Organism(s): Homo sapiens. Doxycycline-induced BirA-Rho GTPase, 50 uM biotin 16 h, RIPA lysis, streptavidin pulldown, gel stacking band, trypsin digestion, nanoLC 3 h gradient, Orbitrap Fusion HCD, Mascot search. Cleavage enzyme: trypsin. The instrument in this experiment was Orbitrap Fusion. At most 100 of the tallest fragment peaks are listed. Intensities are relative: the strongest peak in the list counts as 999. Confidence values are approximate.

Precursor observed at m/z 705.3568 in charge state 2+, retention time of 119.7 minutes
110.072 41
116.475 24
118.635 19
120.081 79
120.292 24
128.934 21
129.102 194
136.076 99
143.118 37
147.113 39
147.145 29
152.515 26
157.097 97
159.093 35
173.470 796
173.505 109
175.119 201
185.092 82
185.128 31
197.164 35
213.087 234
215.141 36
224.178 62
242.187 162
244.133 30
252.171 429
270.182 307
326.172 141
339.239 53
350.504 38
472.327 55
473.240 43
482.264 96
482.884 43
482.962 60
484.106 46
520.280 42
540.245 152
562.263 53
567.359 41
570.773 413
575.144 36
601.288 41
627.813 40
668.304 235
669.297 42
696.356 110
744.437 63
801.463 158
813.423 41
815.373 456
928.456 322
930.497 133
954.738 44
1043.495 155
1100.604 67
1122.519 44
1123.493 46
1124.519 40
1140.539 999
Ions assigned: 175.12 -> y1 +R, 540.25 -> y4 +SYD, 668.30 -> y5 +Q, 815.37 -> y6 +F, 928.46 -> y7 +I, 1043.50 -> y8 +D, 1140.54 -> y9 +P, 570.77 -> y9^2, 270.18 -> b2 +K(fo)L, 482.26 -> b4 +PD, 1122.52 -> y9-18, 562.26 -> y9-17^2, 252.17 -> b2-18, 129.10 -> a1, 242.19 -> a2, 339.24 -> a3, 696.36 -> prec-18^2, 185.09 -> int PD-28, 213.09 -> int PD, 326.17 -> int LPD, 473.24 -> int PDIF, 120.08 -> immonium F, 136.08 -> immonium Y
Proposed peptide: K(fo)LPDIFQSYDR
Match confidence: 65%
Other candidates: (fo)-KLPDIFQSYDR (confidence 20%); other (confidence 15%)